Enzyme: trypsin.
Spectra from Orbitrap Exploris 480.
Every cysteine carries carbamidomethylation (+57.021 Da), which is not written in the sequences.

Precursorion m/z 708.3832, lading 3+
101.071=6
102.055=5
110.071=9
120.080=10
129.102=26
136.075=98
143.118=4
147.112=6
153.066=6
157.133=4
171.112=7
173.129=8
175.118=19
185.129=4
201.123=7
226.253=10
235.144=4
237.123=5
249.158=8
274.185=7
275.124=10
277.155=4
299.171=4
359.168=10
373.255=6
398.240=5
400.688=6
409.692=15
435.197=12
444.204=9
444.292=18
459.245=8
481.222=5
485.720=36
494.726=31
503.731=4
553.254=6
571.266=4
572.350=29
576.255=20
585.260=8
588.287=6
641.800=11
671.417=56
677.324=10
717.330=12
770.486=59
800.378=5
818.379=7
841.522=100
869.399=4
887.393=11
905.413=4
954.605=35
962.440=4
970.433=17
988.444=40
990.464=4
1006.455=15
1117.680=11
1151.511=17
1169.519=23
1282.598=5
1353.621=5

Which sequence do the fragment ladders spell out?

The precursor at m/z 708.3832 with charge 3+ has a neutral mass of 2122.128 Da.

y series, C-terminal end first, starting from the mass of water plus a proton (19.018):
y1 175.118: +156.100 = R
y2 274.185: +99.067 = V
y3 373.255: +99.070 = V
y4 444.292: +71.037 = A
y5 572.350: +128.058 = Q
y6 671.417: +99.067 = V
y7 770.486: +99.069 = V
y8 841.522: +71.036 = A
y9 954.605: +113.083 = L/I
MH+ exceeds the last y ion by 1168.53, corresponding to a stretch of undetermined residues

b series read N-terminus first; origin at a proton (1.007):
b2 275.124: +274.117 = possibly H + H
b4 459.245: +184.121 = a gap consistent with A + L/I
b5 588.287: +129.042 = E
b6 717.330: +129.043 = E
b7 818.379: +101.049 = T
b8 905.413: +87.034 = S
b9 1006.455: +101.042 = T
b10 1169.519: +163.064 = Y
b11 1282.598: +113.079 = L/I

Reading, N- to C-terminus: <274.117><184.121>EETSTYLAVVQAVVR (unresolved stretches are given as masses). Any L could be I.

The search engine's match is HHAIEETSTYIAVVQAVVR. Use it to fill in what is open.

The gap of 274.117 is HH, calculated 274.118.
The gap of 184.121 is AI, calculated 184.121.
Its calculated mass is 2122.117 Da, and the precursor gives 2122.128.

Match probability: 90%
Annotated peaks:
175.118	y1
274.185	y2
373.255	y3
444.292	y4
572.350	y5
671.417	y6
770.486	y7
841.522	y8
954.605	y9
275.124	b2
459.245	b4
588.287	b5
717.330	b6
359.168	b6++
818.379	b7
409.692	b7++
905.413	b8
1006.455	b9
503.731	b9++
1169.519	b10
585.260	b10++
1282.598	b11
641.800	b11++
677.324	b12++
400.688	b7-H2O++
887.393	b8-H2O
444.204	b8-H2O++
988.444	b9-H2O
494.726	b9-H2O++
1151.511	b10-H2O
576.255	b10-H2O++
143.118	internal-AV-CO
157.133	internal-AI-CO
171.112	internal-AV
185.129	internal-AI
249.158	internal-YI-CO
277.155	internal-YI
299.171	internal-VQA
398.240	internal-AVVQ
101.071	Imm-Q
102.055	Imm-E
110.071	Imm-H
136.075	Imm-Y